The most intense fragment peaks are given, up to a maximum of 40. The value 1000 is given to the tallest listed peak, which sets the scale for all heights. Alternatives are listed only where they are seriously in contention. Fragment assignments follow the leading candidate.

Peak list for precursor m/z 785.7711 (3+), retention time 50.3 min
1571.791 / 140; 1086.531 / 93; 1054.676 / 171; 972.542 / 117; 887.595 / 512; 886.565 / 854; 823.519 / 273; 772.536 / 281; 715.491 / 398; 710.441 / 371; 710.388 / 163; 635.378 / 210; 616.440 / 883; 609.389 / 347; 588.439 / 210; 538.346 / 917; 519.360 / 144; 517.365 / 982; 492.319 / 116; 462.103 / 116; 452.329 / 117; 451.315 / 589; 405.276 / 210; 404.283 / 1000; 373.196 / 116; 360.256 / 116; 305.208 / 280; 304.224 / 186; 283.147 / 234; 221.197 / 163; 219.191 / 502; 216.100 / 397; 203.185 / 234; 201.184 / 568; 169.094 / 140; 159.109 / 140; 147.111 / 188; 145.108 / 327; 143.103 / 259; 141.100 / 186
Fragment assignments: 451.315 y1 +K[iTRAQ8plex]; 538.346 y2 +S; 609.389 y3 +A; 710.441 y4 +T; 823.519 y5 +L; 404.283 b1 +[iTRAQ8plex]-V; 517.365 b2 +I; 616.440 b3 +V; 715.491 b4 +V; 772.536 b5 +G; 886.565 b6 +N; 1054.676 b8 +PA; 588.439 a3; 216.100 internal-NT
Hits:
1. [iTRAQ8plex]-VIVVGNPANTNC[Methylthio]LTASK[iTRAQ8plex] - firm, 99%
Modifications: an iTRAQ 8-plex tag on the N-terminus, methylthio (MMTS) blocking on C12 and an iTRAQ 8-plex tag on K17
Formula: C87[13C]14H175N27[15N]2O30S2
Monoisotopic mass: 2354.2911 Da
Precursor error: +0.1 ppm
Share of listed intensity explained: 58%
Bond coverage: 12 of 16
From protein: Malate dehydrogenase, cytoplasmic (MDH1, P40925)
Location: 126-142

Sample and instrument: The sample was sourced from Homo sapiens. Conditions of this sample: strain: Calu-3; material: cells. The digesting enzyme was trypsin. The measurements were made on TripleTOF 5600.